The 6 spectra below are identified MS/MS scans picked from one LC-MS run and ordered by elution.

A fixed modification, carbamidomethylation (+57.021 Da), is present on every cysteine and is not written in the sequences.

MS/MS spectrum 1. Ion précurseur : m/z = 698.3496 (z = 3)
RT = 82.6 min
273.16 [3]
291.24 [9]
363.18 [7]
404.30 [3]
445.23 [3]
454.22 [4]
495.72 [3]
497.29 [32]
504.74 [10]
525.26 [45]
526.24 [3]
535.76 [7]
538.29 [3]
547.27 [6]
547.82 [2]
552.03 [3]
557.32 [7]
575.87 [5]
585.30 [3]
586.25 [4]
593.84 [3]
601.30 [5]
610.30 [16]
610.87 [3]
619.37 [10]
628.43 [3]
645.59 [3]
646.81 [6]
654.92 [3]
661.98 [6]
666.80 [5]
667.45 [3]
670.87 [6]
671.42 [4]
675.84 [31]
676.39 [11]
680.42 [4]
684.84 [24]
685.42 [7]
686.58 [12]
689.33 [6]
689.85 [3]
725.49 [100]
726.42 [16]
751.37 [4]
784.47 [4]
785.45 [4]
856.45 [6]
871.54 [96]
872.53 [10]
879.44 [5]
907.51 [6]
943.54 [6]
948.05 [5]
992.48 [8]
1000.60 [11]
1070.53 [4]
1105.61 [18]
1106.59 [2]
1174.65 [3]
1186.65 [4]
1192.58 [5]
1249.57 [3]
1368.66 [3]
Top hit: TPGTQLHTAWGSMPAPEIAK [0.90]
Modifications: none
Backbone bonds with an ion: 8 of 19
Protein's organism: Prymnesium parvum
Observed mass: 2092.027 Da
Explained peaks:
273.16 [3] "?"
291.24 [9] "?"
363.18 [7] "?"
404.30 [3] "?"
445.23 [3] "?"
454.22 [4] "?"
495.72 [3] "?"
497.29 [32] "?"
504.74 [10] "?"
525.26 [45] "?"
526.24 [3] "?"
535.76 [7] "?"
538.29 [3] "?"
547.27 [6] "b10++"
547.82 [2] "?"
552.03 [3] "?"
557.32 [7] "y5"
575.87 [5] "b11++"
585.30 [3] "?"
586.25 [4] "?"
593.84 [3] "y11++"
601.30 [5] "?"
610.30 [16] "b12-H2O++ or y6-H2O"
610.87 [3] "?"
619.37 [10] "b12++"
628.43 [3] "y6"
645.59 [3] "?"
646.81 [6] "?"
654.92 [3] "?"
661.98 [6] "?"
666.80 [5] "?"
667.45 [3] "?"
670.87 [6] "?"
671.42 [4] "?"
675.84 [31] "b13-H2O++"
676.39 [11] "?"
680.42 [4] "?"
684.84 [24] "b13++"
685.42 [7] "?"
686.58 [12] "?"
689.33 [6] "?"
689.85 [3] "?"
725.49 [100] "y7"
726.42 [16] "y7 isotope"
751.37 [4] "?"
784.47 [4] "?"
785.45 [4] "?"
856.45 [6] "y8"
871.54 [96] "?"
872.53 [10] "?"
879.44 [5] "?"
907.51 [6] "b9"
943.54 [6] "y9"
948.05 [5] "y18++"
992.48 [8] "?"
1000.60 [11] "y10"
1070.53 [4] "?"
1105.61 [18] "?"
1106.59 [2] "?"
1174.65 [3] "?"
1186.65 [4] "y11"
1192.58 [5] "?"
1249.57 [3] "?"
1368.66 [3] "b13"

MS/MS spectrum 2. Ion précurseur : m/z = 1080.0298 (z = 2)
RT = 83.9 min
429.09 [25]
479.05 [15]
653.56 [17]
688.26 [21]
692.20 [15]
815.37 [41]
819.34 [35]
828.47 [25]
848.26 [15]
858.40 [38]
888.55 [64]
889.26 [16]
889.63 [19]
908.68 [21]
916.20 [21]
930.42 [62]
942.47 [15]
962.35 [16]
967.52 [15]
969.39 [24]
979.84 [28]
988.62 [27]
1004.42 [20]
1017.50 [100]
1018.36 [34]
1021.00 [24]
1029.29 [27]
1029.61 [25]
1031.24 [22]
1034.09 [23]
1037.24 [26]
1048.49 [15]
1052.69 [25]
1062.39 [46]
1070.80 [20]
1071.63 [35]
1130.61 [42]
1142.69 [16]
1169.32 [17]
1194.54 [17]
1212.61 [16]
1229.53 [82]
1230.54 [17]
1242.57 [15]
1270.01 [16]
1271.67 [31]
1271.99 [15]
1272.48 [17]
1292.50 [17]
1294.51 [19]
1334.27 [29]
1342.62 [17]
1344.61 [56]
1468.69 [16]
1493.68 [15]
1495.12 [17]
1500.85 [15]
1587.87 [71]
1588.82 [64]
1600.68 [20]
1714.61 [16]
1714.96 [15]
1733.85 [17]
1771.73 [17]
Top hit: LAGSDKGWDVIEAEELNGQK [0.99]
Modifications: none
Backbone bonds with an ion: 11 of 19
Protein's organism: Prymnesium parvum
Observed mass: 2158.045 Da
Explained peaks:
429.09 [25] "?"
479.05 [15] "?"
653.56 [17] "?"
688.26 [21] "y6"
692.20 [15] "?"
815.37 [41] "b8"
819.34 [35] "?"
828.47 [25] "?"
848.26 [15] "?"
858.40 [38] "y15++"
888.55 [64] "y8"
889.26 [16] "?"
889.63 [19] "?"
908.68 [21] "?"
916.20 [21] "y16++"
930.42 [62] "b9"
942.47 [15] "?"
962.35 [16] "?"
967.52 [15] "?"
969.39 [24] "?"
979.84 [28] "?"
988.62 [27] "?"
1004.42 [20] "?"
1017.50 [100] "y9"
1018.36 [34] "y9 isotope"
1021.00 [24] "?"
1029.29 [27] "?"
1029.61 [25] "b10"
1031.24 [22] "?"
1034.09 [23] "?"
1037.24 [26] "?"
1048.49 [15] "?"
1052.69 [25] "?"
1062.39 [46] "?"
1070.80 [20] "?"
1071.63 [35] "?"
1130.61 [42] "y10"
1142.69 [16] "b11"
1169.32 [17] "?"
1194.54 [17] "?"
1212.61 [16] "y11-NH3"
1229.53 [82] "y11"
1230.54 [17] "y11 isotope"
1242.57 [15] "?"
1270.01 [16] "?"
1271.67 [31] "b12"
1271.99 [15] "?"
1272.48 [17] "?"
1292.50 [17] "?"
1294.51 [19] "?"
1334.27 [29] "?"
1342.62 [17] "b13"
1344.61 [56] "y12"
1468.69 [16] "?"
1493.68 [15] "?"
1495.12 [17] "?"
1500.85 [15] "?"
1587.87 [71] "y14"
1588.82 [64] "y14 isotope"
1600.68 [20] "b15"
1714.61 [16] "?"
1714.96 [15] "?"
1733.85 [17] "?"
1771.73 [17] "?"

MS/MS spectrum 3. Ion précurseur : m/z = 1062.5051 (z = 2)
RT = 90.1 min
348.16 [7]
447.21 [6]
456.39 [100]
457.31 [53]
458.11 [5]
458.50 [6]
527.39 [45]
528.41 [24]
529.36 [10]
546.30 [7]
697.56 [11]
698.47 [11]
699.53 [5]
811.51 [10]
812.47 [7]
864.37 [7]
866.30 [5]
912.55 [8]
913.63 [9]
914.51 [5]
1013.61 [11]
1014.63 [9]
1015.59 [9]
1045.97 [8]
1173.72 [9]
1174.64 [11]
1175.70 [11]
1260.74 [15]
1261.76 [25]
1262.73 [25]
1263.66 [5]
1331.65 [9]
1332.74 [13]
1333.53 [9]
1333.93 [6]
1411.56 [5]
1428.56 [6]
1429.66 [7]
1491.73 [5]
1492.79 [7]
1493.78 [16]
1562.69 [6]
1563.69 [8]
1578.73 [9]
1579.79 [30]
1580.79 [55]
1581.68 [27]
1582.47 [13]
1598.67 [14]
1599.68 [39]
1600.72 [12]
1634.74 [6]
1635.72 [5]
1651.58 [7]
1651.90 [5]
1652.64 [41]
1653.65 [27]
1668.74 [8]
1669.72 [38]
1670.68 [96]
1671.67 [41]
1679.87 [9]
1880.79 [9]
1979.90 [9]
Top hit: TMDVVSCASCTTNGLAPLVK [0.99]
Modifications: only the fixed ones
Backbone bonds with an ion: 13 of 19
Observed mass: 2122.996 Da
Explained peaks:
348.16 [7] "b3"
447.21 [6] "b4"
456.39 [100] "y4"
457.31 [53] "?"
458.11 [5] "?"
458.50 [6] "?"
527.39 [45] "y5"
528.41 [24] "?"
529.36 [10] "?"
546.30 [7] "b5"
697.56 [11] "y7"
698.47 [11] "?"
699.53 [5] "?"
811.51 [10] "y8"
812.47 [7] "?"
864.37 [7] "b8"
866.30 [5] "?"
912.55 [8] "y9"
913.63 [9] "?"
914.51 [5] "?"
1013.61 [11] "y10"
1014.63 [9] "y10 isotope"
1015.59 [9] "?"
1045.97 [8] "?"
1173.72 [9] "y11"
1174.64 [11] "?"
1175.70 [11] "?"
1260.74 [15] "y12"
1261.76 [25] "?"
1262.73 [25] "?"
1263.66 [5] "?"
1331.65 [9] "y13"
1332.74 [13] "?"
1333.53 [9] "?"
1333.93 [6] "?"
1411.56 [5] "?"
1428.56 [6] "?"
1429.66 [7] "?"
1491.73 [5] "y14"
1492.79 [7] "?"
1493.78 [16] "?"
1562.69 [6] "?"
1563.69 [8] "?"
1578.73 [9] "y15"
1579.79 [30] "b15-H2O"
1580.79 [55] "b15-NH3"
1581.68 [27] "b15-NH3 isotope"
1582.47 [13] "?"
1598.67 [14] "?"
1599.68 [39] "?"
1600.72 [12] "?"
1634.74 [6] "?"
1635.72 [5] "?"
1651.58 [7] "?"
1651.90 [5] "?"
1652.64 [41] "?"
1653.65 [27] "?"
1668.74 [8] "b16"
1669.72 [38] "?"
1670.68 [96] "?"
1671.67 [41] "?"
1679.87 [9] "?"
1880.79 [9] "?"
1979.90 [9] "?"

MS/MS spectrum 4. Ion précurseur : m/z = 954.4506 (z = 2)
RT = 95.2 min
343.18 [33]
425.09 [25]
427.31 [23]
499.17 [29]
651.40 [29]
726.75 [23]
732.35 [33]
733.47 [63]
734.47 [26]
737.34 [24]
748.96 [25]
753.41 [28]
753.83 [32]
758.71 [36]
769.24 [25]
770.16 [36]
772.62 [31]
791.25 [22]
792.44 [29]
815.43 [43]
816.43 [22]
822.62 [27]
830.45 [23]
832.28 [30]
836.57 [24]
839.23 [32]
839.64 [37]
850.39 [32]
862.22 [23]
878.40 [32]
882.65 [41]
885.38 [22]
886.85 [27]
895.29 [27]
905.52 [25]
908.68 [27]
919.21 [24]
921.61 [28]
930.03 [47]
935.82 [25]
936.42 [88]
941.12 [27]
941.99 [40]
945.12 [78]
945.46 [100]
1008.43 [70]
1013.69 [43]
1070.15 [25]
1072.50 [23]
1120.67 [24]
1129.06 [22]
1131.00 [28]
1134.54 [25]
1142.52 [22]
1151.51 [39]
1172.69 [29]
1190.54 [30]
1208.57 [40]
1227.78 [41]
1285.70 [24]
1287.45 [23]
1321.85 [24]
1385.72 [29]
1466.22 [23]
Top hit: DENVEISLLDEQYNAR [0.90]
Modifications: none
Backbone bonds with an ion: 7 of 15
Protein's organism: Prymnesium parvum
Observed mass: 1906.887 Da
Explained peaks:
343.18 [33] "?"
425.09 [25] "?"
427.31 [23] "?"
499.17 [29] "?"
651.40 [29] "y5"
726.75 [23] "?"
732.35 [33] "?"
733.47 [63] "?"
734.47 [26] "?"
737.34 [24] "?"
748.96 [25] "?"
753.41 [28] "?"
753.83 [32] "?"
758.71 [36] "?"
769.24 [25] "b7-H2O"
770.16 [36] "?"
772.62 [31] "?"
791.25 [22] "?"
792.44 [29] "?"
815.43 [43] "?"
816.43 [22] "?"
822.62 [27] "?"
830.45 [23] "?"
832.28 [30] "y14++"
836.57 [24] "?"
839.23 [32] "?"
839.64 [37] "?"
850.39 [32] "?"
862.22 [23] "?"
878.40 [32] "?"
882.65 [41] "?"
885.38 [22] "?"
886.85 [27] "?"
895.29 [27] "y7"
905.52 [25] "?"
908.68 [27] "?"
919.21 [24] "?"
921.61 [28] "?"
930.03 [47] "?"
935.82 [25] "?"
936.42 [88] "?"
941.12 [27] "?"
941.99 [40] "?"
945.12 [78] "?"
945.46 [100] "precursor-H2O++"
1008.43 [70] "y8"
1013.69 [43] "b9"
1070.15 [25] "?"
1072.50 [23] "?"
1120.67 [24] "?"
1129.06 [22] "?"
1131.00 [28] "?"
1134.54 [25] "?"
1142.52 [22] "?"
1151.51 [39] "?"
1172.69 [29] "?"
1190.54 [30] "y10-H2O"
1208.57 [40] "y10"
1227.78 [41] "?"
1285.70 [24] "?"
1287.45 [23] "?"
1321.85 [24] "y11"
1385.72 [29] "b12"
1466.22 [23] "?"

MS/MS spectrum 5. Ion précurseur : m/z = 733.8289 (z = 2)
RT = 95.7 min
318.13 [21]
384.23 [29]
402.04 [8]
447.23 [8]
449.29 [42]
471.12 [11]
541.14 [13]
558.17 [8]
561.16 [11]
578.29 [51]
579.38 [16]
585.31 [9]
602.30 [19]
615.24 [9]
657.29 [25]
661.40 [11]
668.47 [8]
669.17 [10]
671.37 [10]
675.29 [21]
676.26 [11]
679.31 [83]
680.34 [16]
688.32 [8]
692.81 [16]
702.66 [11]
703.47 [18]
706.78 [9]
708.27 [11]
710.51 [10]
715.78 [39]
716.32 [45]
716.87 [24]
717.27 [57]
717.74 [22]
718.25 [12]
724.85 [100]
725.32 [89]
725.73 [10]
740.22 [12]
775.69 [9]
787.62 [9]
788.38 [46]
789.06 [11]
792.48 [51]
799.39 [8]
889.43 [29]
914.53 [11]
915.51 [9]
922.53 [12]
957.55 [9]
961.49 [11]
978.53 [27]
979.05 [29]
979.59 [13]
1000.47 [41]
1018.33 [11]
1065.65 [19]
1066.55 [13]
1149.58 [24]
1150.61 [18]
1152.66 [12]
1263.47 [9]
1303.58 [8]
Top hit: [Acetyl]-ANSSSWLTEMNGK [0.99]
Modifications: acetylation on the N-terminus
Backbone bonds with an ion: 9 of 12
Protein's organism: Prymnesium parvum
Observed mass: 1465.643 Da
Explained peaks:
318.13 [21] "y3"
384.23 [29] "b4-H2O"
402.04 [8] "b4"
447.23 [8] "?"
449.29 [42] "y4"
471.12 [11] "b5-H2O"
541.14 [13] "?"
558.17 [8] "?"
561.16 [11] "?"
578.29 [51] "y5"
579.38 [16] "y5 isotope"
585.31 [9] "?"
602.30 [19] "?"
615.24 [9] "?"
657.29 [25] "b6-H2O"
661.40 [11] "?"
668.47 [8] "y12-H2O++"
669.17 [10] "?"
671.37 [10] "?"
675.29 [21] "b6"
676.26 [11] "b6 isotope"
679.31 [83] "y6"
680.34 [16] "y6 isotope"
688.32 [8] "?"
692.81 [16] "?"
702.66 [11] "?"
703.47 [18] "?"
706.78 [9] "?"
708.27 [11] "?"
710.51 [10] "?"
715.78 [39] "?"
716.32 [45] "?"
716.87 [24] "?"
717.27 [57] "?"
717.74 [22] "?"
718.25 [12] "?"
724.85 [100] "precursor-H2O++"
725.32 [89] "?"
725.73 [10] "?"
740.22 [12] "?"
775.69 [9] "?"
787.62 [9] "?"
788.38 [46] "b7"
789.06 [11] "?"
792.48 [51] "y7"
799.39 [8] "?"
889.43 [29] "b8"
914.53 [11] "?"
915.51 [9] "?"
922.53 [12] "?"
957.55 [9] "?"
961.49 [11] "y8-NH3"
978.53 [27] "y8"
979.05 [29] "?"
979.59 [13] "?"
1000.47 [41] "b9-H2O"
1018.33 [11] "?"
1065.65 [19] "y9"
1066.55 [13] "y9 isotope"
1149.58 [24] "b10"
1150.61 [18] "b10 isotope"
1152.66 [12] "y10"
1263.47 [9] "b11"
1303.58 [8] "b12-NH3"

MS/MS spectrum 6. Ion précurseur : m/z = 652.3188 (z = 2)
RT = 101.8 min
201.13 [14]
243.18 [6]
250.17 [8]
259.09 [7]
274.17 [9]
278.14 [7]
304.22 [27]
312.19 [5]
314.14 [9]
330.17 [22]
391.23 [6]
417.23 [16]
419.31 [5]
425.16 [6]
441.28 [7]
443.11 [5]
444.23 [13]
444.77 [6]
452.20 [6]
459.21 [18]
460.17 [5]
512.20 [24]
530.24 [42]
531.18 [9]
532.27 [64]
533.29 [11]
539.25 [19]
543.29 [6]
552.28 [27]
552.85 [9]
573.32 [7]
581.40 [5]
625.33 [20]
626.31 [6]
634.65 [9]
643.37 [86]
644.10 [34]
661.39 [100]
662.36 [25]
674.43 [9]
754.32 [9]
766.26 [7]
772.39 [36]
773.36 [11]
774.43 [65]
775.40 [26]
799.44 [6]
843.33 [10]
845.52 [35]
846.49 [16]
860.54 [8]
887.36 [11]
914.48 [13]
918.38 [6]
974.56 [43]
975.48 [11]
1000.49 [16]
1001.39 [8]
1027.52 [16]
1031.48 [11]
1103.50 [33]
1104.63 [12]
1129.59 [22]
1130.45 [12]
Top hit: SLEEALEDLER [0.99]
Modifications: none
Backbone bonds with an ion: 9 of 10
Protein's organism: Prymnesium parvum
Observed mass: 1302.623 Da
Explained peaks:
201.13 [14] "b2"
243.18 [6] "?"
250.17 [8] "?"
259.09 [7] "?"
274.17 [9] "?"
278.14 [7] "?"
304.22 [27] "y2"
312.19 [5] "b3-H2O"
314.14 [9] "?"
330.17 [22] "b3"
391.23 [6] "?"
417.23 [16] "y3"
419.31 [5] "?"
425.16 [6] "?"
441.28 [7] "b4-H2O"
443.11 [5] "?"
444.23 [13] "?"
444.77 [6] "?"
452.20 [6] "?"
459.21 [18] "b4"
460.17 [5] "b4 isotope"
512.20 [24] "b5-H2O"
530.24 [42] "b5"
531.18 [9] "b5 isotope"
532.27 [64] "y4"
533.29 [11] "y4 isotope"
539.25 [19] "?"
543.29 [6] "y9-H2O++"
552.28 [27] "y9++"
552.85 [9] "?"
573.32 [7] "?"
581.40 [5] "?"
625.33 [20] "b6-H2O"
626.31 [6] "b6-H2O isotope"
634.65 [9] "?"
643.37 [86] "?"
644.10 [34] "?"
661.39 [100] "y5"
662.36 [25] "y5 isotope"
674.43 [9] "?"
754.32 [9] "b7-H2O"
766.26 [7] "?"
772.39 [36] "b7"
773.36 [11] "b7 isotope"
774.43 [65] "y6"
775.40 [26] "y6 isotope"
799.44 [6] "?"
843.33 [10] "?"
845.52 [35] "y7"
846.49 [16] "y7 isotope"
860.54 [8] "?"
887.36 [11] "b8"
914.48 [13] "?"
918.38 [6] "?"
974.56 [43] "y8"
975.48 [11] "y8 isotope"
1000.49 [16] "b9"
1001.39 [8] "b9 isotope"
1027.52 [16] "?"
1031.48 [11] "?"
1103.50 [33] "y9"
1104.63 [12] "y9 isotope"
1129.59 [22] "b10"
1130.45 [12] "b10 isotope"

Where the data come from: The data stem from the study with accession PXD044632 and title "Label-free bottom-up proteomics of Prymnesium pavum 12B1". Sample species: Prymnesium parvum. The sample: strain: 12B1; material: lyophilized cell pellet; extract: tryptic peptides (urea/SDS lysate). Protease: trypsin. Recorded with CID fragmentation (instrument: Orbitrap Fusion). Expect fragment mass errors of up to 0.5 m/z.